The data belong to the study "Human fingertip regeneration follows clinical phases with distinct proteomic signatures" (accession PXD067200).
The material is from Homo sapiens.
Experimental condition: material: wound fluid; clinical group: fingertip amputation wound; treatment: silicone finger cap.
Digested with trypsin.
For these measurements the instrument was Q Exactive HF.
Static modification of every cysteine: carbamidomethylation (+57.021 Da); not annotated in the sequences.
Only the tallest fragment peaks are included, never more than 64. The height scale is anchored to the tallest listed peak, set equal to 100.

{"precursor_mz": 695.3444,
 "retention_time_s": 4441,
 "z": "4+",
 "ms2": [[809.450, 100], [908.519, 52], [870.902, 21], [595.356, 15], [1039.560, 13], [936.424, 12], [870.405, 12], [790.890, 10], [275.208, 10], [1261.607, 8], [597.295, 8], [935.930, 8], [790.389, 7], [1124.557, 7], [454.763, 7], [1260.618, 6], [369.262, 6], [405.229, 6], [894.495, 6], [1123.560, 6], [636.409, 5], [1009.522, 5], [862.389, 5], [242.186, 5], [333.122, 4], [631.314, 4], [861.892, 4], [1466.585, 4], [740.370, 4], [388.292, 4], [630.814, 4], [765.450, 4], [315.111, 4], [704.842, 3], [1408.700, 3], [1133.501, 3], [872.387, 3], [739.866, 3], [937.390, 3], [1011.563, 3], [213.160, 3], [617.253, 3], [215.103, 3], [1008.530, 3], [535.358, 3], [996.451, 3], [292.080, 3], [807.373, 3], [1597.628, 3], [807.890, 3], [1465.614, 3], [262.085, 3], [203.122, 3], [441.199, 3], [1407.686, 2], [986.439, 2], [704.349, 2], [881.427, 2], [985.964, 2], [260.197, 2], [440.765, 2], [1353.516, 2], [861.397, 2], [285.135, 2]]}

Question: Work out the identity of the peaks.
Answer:
- 213.160: b(2)
- 215.103: VD internal
- 242.186: LK internal
- 262.085: CT internal
- 275.208: y(2)
- 285.135: FH internal
- 292.080: MC internal
- 315.111: CTA-H2O internal
- 333.122: CTA internal
- 369.262: b(3)
- 388.292: y(3)
- 405.229: b(7)^2
- 441.199: PEVD internal
- 454.763: b(8)^2
- 535.358: y(4)
- 595.356: b(5)
- 630.814: y(10)^2
- 631.314: y(10)^2 iso1
- 636.409: y(5)
- 704.349: y(11)^2
- 739.866: y(12)^2
- 740.370: y(12)^2 iso1
- 765.450: y(6)
- 790.389: y(13)^2
- 790.890: y(13)^2 iso1
- 809.450: b(7)
- 861.397: y(14)-H2O^2
- 861.892: y(14)-NH3^2
- 862.389: y(14)-NH3^2 iso1
- 870.405: y(14)^2
- 870.902: y(14)^2 iso1
- 894.495: y(7)
- 908.519: b(8)
- 935.930: y(15)^2
- 936.424: y(15)^2 iso1
- 1008.530: y(8)
- 1011.563: a(9)
- 1039.560: b(9)
- 1123.560: y(9)
- 1124.557: y(9) iso1
- 1260.618: y(10)
- 1407.686: y(11)
- 1408.700: y(11) iso1

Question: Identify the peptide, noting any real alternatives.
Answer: LVRPEVDVMCTAFHDNEETFLKK
Estimated probability: 0.99
Close rivals: nothing close

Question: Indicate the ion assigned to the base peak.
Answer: Assignment for m/z 809.450: b(7), i.e. the first 7 residues (LVRPEVD), charge 1+.

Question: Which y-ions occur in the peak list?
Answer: y2, y3, y4, y5, y6, y7, y8, y9, y10, y11, y12, y13, y14 and y15.

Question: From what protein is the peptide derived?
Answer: Albumin (ALB, P02768), residues 139 to 161.